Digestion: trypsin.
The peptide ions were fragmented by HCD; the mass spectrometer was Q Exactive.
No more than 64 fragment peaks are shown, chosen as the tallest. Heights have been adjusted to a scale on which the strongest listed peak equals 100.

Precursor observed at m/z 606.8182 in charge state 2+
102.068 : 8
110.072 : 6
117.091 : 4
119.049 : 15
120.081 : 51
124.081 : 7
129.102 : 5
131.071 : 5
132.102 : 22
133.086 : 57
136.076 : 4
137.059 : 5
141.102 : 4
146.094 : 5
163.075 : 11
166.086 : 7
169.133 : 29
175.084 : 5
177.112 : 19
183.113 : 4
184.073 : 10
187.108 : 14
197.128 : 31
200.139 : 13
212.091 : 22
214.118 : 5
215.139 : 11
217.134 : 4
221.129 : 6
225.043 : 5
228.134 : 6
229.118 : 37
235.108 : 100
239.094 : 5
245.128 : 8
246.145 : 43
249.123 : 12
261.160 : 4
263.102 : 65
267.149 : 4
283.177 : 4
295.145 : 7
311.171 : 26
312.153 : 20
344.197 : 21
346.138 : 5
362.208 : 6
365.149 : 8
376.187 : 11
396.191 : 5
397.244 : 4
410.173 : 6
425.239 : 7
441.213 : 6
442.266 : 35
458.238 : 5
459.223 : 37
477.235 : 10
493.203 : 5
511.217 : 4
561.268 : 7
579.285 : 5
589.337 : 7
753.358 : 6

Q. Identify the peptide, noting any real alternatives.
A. DFLTFFPVNI (0.99)

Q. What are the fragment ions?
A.
immonium F 120.081
y1 132.102
internal-PV-CO 169.133
internal-PV 197.128
internal-VN 214.118
internal-LT 215.139
internal-FP-CO 217.134
internal-TF-CO 221.129
y2-H2O 228.134
y2-NH3 229.118
a2 235.108
internal-FP 245.128
y2 246.145
internal-TF 249.123
internal-FL 261.160
b2 263.102
internal-FF-CO 267.149
internal-FF 295.145
internal-PVN 311.171
internal-FPV 344.197
internal-FLT 362.208
b3 376.187
internal-TFF 396.191
y4-NH3 425.239
y4 442.266
internal-FPVN 458.238
b4-H2O 459.223
b4 477.235
y5 589.337
b6-H2O 753.358

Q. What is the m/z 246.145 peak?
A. Peak at m/z 246.145, assigned y2: the last 2 residues (NI), charge 1+.

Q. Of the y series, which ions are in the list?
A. y1, y2, y4 and y5.

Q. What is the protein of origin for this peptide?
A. RE13429p (CG10634, Q8IGW2), residues 234 to 243; the same sequence is also encoded elsewhere (other genes: 1).